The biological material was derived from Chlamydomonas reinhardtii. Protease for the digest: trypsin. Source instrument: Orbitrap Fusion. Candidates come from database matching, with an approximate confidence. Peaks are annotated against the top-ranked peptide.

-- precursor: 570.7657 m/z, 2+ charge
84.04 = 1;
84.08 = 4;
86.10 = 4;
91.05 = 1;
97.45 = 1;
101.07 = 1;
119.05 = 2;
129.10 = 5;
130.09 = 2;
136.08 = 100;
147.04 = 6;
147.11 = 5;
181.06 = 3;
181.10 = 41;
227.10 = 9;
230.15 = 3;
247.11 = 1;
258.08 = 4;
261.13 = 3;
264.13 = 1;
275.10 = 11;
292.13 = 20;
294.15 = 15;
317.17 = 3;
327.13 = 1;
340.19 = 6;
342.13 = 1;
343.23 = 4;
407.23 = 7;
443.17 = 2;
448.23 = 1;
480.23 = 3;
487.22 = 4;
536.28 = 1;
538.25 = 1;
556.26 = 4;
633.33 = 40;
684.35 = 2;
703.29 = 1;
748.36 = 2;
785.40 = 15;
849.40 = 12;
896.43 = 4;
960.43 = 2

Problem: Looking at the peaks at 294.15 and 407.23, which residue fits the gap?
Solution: The interval measures 113.08 and matches leucine or isoleucine (L/I), residue mass 113.08.

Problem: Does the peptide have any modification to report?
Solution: Yep: oxidation on M8.

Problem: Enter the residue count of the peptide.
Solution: Length: 9 residues.

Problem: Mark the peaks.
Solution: {"y1 +K": 147.11, "y2 +M(ox)": 294.15, "y3 +I": 407.23, "y4 +E": 536.28, "y5 +P": 633.33, "y5++": 317.17, "y6 +D": 748.36, "y7 +T": 849.40, "b2 +YQ": 292.13, "y1-H2O": 129.10, "y1-NH3": 130.09, "y2-CH4SO": 230.15, "y3-CH4SO": 343.23, "y7-CH4SO": 785.40, "y8-NH3": 960.43, "y8-H2O++": 480.23, "b2-NH3": 275.10, "a2": 264.13, "PE internal": 227.10, "IM(ox) internal": 261.13, "PEI internal": 340.19, "DPE internal": 342.13, "TDPE internal": 443.17, "PEIM(ox) internal": 487.22, "Imm-E-H2O": 84.04, "Imm-K-NH3": 84.08, "Imm-L/I": 86.10, "Imm-Q": 101.07, "Imm-Y": 136.08}

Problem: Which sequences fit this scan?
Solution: YQTDPEIM(ox)K, probability 99%